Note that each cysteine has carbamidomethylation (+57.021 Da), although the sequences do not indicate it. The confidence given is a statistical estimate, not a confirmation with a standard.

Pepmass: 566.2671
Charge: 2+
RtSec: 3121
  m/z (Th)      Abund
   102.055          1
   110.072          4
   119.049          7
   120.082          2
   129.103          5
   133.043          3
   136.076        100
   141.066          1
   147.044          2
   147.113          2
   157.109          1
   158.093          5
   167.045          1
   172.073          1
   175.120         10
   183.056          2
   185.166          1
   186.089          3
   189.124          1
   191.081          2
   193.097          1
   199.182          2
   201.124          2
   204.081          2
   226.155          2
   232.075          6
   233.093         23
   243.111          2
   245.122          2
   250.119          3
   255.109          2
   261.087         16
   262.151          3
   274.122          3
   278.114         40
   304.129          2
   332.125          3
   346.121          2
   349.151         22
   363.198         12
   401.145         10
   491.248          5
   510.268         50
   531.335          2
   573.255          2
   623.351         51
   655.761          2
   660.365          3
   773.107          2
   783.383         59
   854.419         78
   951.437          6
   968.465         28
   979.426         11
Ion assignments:
Imm-F 120.082
Imm-C(cam) 133.043
Imm-Y 136.076
y1-18 157.109
y1-17 158.093
y1 175.120
int. NA 186.089
int. AC-28 204.081
int. AC 232.075
y2-17 245.122
a2 250.119
b2-17 261.087
y2 262.151
int. CI 274.122
b2 278.114
b3-17 332.125
int. NAC 346.121
b3 349.151
y3 363.198
y4 510.268
y5 623.351
y6 783.383
y7 854.419
y8-17 951.437
y8 968.465
Sequence: YNACIFTSR
Reliability: very high
Modified residues: only the fixed ones; Backbone bonds with an ion: 8 of 8; Protein match: MIP05510p (CG12973, Q9VP43); Order taken from the database: none

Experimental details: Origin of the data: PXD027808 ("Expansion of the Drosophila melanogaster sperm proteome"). In terms of species, the sample is from Drosophila melanogaster. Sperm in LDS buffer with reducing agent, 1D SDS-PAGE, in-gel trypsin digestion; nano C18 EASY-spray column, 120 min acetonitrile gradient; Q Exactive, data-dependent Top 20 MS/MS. Conditions of this sample: strain: w1118; material: sperm from seminal vesicles; time: 7 days old; medium: cornmeal medium. The proteins were cleaved with trypsin. Instrument of acquisition: Q Exactive.